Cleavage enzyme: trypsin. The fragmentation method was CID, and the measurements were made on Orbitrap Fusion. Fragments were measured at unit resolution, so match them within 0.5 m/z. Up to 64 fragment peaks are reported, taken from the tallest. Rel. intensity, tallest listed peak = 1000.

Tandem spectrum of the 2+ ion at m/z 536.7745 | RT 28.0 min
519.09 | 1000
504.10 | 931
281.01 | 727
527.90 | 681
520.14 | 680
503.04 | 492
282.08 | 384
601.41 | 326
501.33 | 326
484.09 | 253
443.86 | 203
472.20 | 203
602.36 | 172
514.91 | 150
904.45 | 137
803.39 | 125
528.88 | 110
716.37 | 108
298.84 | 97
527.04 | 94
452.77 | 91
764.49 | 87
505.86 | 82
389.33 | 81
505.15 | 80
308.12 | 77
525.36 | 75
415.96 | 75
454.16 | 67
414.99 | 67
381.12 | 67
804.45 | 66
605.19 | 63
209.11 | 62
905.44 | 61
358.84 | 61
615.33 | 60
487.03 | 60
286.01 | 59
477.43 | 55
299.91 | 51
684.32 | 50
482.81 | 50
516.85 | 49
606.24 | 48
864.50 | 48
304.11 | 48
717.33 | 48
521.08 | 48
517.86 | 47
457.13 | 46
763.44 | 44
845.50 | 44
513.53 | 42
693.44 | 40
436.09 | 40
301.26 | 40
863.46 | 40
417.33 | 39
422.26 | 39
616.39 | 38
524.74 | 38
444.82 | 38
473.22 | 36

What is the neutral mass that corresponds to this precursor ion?
Mass (neutral) 1071.534 Da, computed as (m/z − 1.00728) × 2.

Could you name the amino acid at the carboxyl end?
R = arginine.

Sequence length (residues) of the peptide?
Its length is 10 residues.

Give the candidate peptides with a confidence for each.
{"APTSDPDITR": "99%"}

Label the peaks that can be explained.
389.33: y3, 443.86: y8-H2O++, 452.77: y8++, 454.16: b5-H2O, 472.20: b5, 473.22: b5 iso1, 501.33: y9++, 504.10: y4, 505.15: y4 iso1, 527.90: precursor-H2O++, 601.41: y5, 602.36: y5 iso1, 684.32: b7, 716.37: y6, 717.33: y6 iso1, 803.39: y7, 804.45: y7 iso1, 904.45: y8, 905.44: y8 iso1

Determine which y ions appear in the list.
y3, y4, y5, y6, y7, y8 and y9.

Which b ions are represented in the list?
b5 and b7.

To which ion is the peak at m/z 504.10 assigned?
At m/z 504.10 the ion is y4, which denotes the last 4 residues (DITR), charge 1+.